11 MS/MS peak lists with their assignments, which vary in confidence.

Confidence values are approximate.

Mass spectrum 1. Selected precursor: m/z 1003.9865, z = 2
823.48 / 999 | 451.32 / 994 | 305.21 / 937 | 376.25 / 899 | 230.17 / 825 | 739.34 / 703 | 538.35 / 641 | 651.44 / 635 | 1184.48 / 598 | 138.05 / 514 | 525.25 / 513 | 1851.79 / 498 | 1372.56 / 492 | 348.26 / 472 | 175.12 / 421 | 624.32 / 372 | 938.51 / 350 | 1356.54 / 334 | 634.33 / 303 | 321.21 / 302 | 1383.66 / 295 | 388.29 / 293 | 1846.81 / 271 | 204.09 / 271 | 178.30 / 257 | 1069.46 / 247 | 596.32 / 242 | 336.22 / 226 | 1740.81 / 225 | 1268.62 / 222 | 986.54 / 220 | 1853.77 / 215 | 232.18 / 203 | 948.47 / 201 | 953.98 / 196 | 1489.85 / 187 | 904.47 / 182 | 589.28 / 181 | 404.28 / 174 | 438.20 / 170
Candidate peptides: {"[+304.2071]-AC[+45.9877]VDSNEN[+0.9840]GDLSK[+304.2071]": "high"}
Labelled peaks: 451.32: y1, 538.35: y2, 651.44: y3, 823.48: y5, 938.51: y6, 1268.62: y9, 1383.66: y10, 376.25: b1, 525.25: b2, 624.32: b3, 739.34: b4, 1069.46: b7, 1184.48: b8, 1356.54: b10, 348.26: a1, 596.32: a3, 305.21: cleaved tag

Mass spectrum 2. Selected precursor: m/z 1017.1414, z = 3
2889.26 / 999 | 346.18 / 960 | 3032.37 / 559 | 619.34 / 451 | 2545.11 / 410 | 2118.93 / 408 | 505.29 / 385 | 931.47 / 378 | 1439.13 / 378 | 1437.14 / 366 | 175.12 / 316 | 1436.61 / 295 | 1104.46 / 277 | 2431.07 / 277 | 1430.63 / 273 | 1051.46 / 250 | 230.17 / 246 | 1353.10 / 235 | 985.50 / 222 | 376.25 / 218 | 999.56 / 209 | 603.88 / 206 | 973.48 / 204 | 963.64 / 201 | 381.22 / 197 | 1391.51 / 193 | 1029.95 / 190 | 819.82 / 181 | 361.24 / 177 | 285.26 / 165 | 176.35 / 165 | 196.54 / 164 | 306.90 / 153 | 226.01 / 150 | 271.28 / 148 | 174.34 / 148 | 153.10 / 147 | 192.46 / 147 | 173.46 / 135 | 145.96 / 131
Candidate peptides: {"(+304.21)-AENPTNPGPGGSGYWRPGNSGSGSDGNR": "high"}
Share of listed intensity explained: 40%
Order not shown by the fragments: P4-N6, P7-R16, P17-D25, G26-N27
Labelled peaks: 175.12: y1, 346.18: y3, 1104.46: y12, 2118.93: y22, 2431.07: y25, 2545.11: y26, 376.25: b1, 505.29: b2, 619.34: b3, 931.47: b6, 973.48: b16^2, 1051.46: y22-NH3^2

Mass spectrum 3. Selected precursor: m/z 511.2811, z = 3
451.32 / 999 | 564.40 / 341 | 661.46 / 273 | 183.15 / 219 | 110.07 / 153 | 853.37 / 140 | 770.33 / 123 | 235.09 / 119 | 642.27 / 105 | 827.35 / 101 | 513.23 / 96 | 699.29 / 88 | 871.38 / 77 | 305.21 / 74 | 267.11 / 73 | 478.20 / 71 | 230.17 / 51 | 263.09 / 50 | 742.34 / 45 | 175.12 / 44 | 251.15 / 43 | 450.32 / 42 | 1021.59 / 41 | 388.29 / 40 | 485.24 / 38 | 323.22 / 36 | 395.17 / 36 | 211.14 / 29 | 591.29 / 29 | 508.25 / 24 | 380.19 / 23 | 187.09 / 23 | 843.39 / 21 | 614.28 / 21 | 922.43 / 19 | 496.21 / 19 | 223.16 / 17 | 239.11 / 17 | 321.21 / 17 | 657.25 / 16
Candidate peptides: {"C[+45.9877]LIHEGATPIK[+304.2071]": "high"}
Labelled peaks: 451.32: y1, 564.40: y2, 661.46: y3, 263.09: b2, 513.23: b4, 642.27: b5, 699.29: b6, 770.33: b7, 871.38: b8, 853.37: b8-H2O, 235.09: a2, 485.24: a4, 614.28: a5, 742.34: a7, 843.39: a8, 183.15: PI-CO internal, 211.14: PI internal, 223.16: IH-CO internal, 239.11: HE-CO internal, 251.15: IH internal, 267.11: HE internal, 380.19: IHE internal, 395.17: HEGA internal, 110.07: Imm-H, 305.21: cleaved tag

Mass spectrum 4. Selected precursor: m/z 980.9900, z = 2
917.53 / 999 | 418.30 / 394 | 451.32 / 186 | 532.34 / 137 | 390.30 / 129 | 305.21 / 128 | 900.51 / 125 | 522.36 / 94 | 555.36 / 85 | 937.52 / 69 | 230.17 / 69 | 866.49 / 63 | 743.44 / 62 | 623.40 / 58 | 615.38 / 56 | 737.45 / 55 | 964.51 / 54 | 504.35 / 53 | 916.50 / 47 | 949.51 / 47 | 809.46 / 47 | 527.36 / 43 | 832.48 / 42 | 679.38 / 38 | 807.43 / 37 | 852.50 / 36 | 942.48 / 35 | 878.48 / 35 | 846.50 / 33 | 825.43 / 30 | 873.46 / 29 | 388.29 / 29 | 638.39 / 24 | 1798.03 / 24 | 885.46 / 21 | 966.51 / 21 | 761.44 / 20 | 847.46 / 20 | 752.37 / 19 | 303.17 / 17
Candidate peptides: {"[+304.2071]-IHM[+15.9949]GNC[+45.9877]AENTAK[+304.2071] isolated at M+2": "high"}
Labelled peaks: 451.32: y1, 522.36: y2, 623.40: y3, 737.45: y4, 866.49: y5, 937.52: y6, 418.30: b1, 555.36: b2, 873.46: b5, 504.35: y2-H2O, 638.39: b3-CH4SO, 809.46: b5-CH4SO, 390.30: a1, 527.36: a2, 305.21: cleaved tag

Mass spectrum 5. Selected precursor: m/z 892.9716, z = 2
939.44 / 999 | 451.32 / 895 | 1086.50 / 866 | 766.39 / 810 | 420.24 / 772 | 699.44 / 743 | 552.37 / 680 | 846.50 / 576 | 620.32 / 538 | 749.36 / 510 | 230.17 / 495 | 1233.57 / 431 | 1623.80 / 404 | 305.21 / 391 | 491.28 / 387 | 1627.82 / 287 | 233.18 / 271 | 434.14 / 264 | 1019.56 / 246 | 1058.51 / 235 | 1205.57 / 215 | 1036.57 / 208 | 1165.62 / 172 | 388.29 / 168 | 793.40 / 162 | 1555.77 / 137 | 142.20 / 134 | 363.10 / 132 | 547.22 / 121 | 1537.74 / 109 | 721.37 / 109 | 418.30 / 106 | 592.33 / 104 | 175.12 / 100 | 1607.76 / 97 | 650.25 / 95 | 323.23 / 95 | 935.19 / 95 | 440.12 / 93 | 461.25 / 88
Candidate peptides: {"(+304.21)-DAEEW(+3.99)FFTK(+304.21)": "high"}
Share of listed intensity explained: 68%
Order not shown by the fragments: none
Labelled peaks: 451.32: y1, 552.37: y2, 699.44: y3, 846.50: y4, 1036.57: y5, 1165.62: y6, 420.24: b1, 491.28: b2, 620.32: b3, 749.36: b4, 939.44: b5, 1086.50: b6, 1233.57: b7, 1019.56: y5-NH3, 592.33: a3, 721.37: a4, 1058.51: a6, 1205.57: a7, 305.21: cleaved tag

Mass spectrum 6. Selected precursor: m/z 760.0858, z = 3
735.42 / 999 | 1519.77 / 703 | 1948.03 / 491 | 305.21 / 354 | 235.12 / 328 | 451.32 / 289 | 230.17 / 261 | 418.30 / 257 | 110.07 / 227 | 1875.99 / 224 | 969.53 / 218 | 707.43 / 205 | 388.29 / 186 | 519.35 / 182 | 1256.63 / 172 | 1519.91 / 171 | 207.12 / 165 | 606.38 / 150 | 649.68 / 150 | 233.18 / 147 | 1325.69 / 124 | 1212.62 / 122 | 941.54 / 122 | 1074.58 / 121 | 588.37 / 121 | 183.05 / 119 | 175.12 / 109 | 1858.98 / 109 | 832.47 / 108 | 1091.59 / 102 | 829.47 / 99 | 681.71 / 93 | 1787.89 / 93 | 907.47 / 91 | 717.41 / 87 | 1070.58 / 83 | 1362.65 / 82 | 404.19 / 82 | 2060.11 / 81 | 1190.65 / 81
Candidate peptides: {"(+304.21)-LTSEPHTEDK(+304.21)EALVT": "very high"}
Share of listed intensity explained: 46%
Peptide ends: one end was not made by the enzyme
Order not shown by the fragments: E8-E11, A12-L13, V14-T15
Labelled peaks: 418.30: b1, 519.35: b2, 606.38: b3, 735.42: b4, 832.47: b5, 969.53: b6, 1070.58: b7, 1875.99: b11, 2060.11: b13, 1190.65: y8-H2O, 588.37: b3-H2O, 717.41: b4-H2O, 1858.98: b11-NH3, 707.43: a4, 941.54: a6, 110.07: Imm-H, 305.21: cleaved tag

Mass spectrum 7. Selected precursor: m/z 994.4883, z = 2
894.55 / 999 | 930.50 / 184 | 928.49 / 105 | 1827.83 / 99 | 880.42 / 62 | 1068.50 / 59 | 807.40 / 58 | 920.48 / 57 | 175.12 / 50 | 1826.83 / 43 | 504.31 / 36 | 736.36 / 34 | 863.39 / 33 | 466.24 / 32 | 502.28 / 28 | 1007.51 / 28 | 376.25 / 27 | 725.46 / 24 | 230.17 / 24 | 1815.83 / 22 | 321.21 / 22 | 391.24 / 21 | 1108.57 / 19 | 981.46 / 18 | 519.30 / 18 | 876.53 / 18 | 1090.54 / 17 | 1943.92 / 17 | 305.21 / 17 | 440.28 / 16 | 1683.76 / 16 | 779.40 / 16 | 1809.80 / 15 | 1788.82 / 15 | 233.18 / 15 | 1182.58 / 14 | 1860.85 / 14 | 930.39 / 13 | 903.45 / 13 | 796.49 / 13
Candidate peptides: {"(+304.21)-N(-17.03)NGYAISTPTSEQYR": "very low", "(+304.21)-NN(-17.03)GYAISTPTSEQYR": "very low"}
Too few site-determining ions to place the modification firmly.
Labelled peaks for the leading candidate: 175.12: y1, 466.24: y3, 880.42: y7, 981.46: y8, 1068.50: y9, 736.36: b4, 807.40: b5, 920.48: b6, 1007.51: b7, 1108.57: b8, 863.39: y7-NH3, 903.45: b6-NH3, 1090.54: b8-H2O, 779.40: a5, 305.21: cleaved tag

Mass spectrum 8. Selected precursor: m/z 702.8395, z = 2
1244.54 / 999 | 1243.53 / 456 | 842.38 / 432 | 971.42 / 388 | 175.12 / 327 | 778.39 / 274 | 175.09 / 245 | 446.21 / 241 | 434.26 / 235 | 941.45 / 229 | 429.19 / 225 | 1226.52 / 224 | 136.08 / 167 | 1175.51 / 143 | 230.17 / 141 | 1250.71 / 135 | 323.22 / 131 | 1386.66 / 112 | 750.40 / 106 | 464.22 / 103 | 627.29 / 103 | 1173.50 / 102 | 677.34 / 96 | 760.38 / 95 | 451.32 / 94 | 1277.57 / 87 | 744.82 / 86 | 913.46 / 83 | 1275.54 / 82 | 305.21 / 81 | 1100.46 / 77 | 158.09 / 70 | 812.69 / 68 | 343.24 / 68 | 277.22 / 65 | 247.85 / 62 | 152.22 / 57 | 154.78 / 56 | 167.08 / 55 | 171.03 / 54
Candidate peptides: {"(+304.21)-EEGGTYW(+15.99)SR": "moderate"}
Labelled peaks: 175.12: y1, 464.22: y3, 627.29: y4, 842.38: y7, 971.42: y8, 434.26: b1, 677.34: b4, 778.39: b5, 941.45: b6, 158.09: y1-NH3, 446.21: y3-H2O, 760.38: b5-H2O, 750.40: a5, 913.46: a6, 136.08: Imm-Y, 305.21: cleaved tag

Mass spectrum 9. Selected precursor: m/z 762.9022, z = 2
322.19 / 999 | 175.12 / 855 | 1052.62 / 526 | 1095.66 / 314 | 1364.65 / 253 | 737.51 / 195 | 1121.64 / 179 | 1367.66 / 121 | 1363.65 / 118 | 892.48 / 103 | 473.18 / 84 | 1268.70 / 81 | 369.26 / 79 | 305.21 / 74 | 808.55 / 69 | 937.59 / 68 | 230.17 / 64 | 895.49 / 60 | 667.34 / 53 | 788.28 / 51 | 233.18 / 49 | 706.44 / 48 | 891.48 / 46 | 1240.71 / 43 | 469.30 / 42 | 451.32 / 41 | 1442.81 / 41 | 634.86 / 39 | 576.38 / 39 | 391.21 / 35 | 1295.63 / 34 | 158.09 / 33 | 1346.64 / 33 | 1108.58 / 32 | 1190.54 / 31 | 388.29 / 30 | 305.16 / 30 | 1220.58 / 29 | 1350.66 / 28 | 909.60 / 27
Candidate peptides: {"[+304.2071]-K[+304.2071]AEDC[+47.9847]FR": "low"}
Labelled peaks: 175.12: y1, 322.19: y2, 473.18: y3, 788.28: y6, 737.51: b1, 808.55: b2, 937.59: b3, 1052.62: b4, 158.09: y1-NH3, 305.16: y2-NH3, 909.60: a3, 305.21: cleaved tag

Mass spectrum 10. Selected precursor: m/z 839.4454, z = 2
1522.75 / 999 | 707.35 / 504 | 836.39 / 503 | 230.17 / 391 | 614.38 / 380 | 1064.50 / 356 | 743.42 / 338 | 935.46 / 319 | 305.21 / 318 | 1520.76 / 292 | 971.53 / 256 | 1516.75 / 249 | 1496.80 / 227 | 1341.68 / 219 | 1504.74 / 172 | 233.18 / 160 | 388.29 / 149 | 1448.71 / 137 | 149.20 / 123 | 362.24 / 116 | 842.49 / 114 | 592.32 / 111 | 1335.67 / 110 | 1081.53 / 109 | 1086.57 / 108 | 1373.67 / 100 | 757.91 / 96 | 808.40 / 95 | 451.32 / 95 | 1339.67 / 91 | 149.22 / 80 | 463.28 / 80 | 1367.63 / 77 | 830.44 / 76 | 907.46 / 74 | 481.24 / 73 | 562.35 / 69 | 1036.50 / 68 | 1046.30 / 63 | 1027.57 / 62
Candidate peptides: {"(+304.21)-GTEDEVEK(+304.21)Y": "very high"}
Share of listed intensity explained: 52%
Peptide ends: one end was not made by the enzyme
Order not shown by the fragments: none
Labelled peaks: 614.38: y2, 743.42: y3, 842.49: y4, 971.53: y5, 1086.57: y6, 362.24: b1, 463.28: b2, 592.32: b3, 707.35: b4, 836.39: b5, 935.46: b6, 1064.50: b7, 1496.80: b8, 808.40: a5, 907.46: a6, 1036.50: a7, 830.44: p-H2O^2, 562.35: EK(+304.21) internal, 305.21: cleaved tag

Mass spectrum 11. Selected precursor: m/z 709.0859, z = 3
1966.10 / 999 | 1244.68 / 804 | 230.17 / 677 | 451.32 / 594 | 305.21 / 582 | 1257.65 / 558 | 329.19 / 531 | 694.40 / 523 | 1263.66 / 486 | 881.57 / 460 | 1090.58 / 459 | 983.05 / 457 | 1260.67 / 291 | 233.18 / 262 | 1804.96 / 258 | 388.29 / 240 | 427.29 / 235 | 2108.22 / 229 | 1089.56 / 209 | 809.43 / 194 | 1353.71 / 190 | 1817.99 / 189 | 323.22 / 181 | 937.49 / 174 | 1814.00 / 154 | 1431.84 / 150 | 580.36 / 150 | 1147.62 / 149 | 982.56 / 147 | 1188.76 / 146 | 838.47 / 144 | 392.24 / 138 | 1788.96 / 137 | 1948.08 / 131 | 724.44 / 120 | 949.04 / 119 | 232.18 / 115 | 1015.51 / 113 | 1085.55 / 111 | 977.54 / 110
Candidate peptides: {"(+304.21)-SGK(+304.21)PPLQN(+0.98)NEK(+304.21)": "very high"}
Share of listed intensity explained: 34%
Order not shown by the fragments: G2-K3, P5-L6
Labelled peaks: 451.32: y1, 580.36: y2, 694.40: y3, 809.43: y4, 937.49: y5, 1147.62: y7, 1244.68: y8, 392.24: b1, 881.57: b3, 1188.76: b6, 1431.84: b8, 305.21: cleaved tag

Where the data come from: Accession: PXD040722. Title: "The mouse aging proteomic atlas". Sampled organism(s): Mus musculus. Protease: trypsin. These spectra were measured on Orbitrap Fusion Lumos.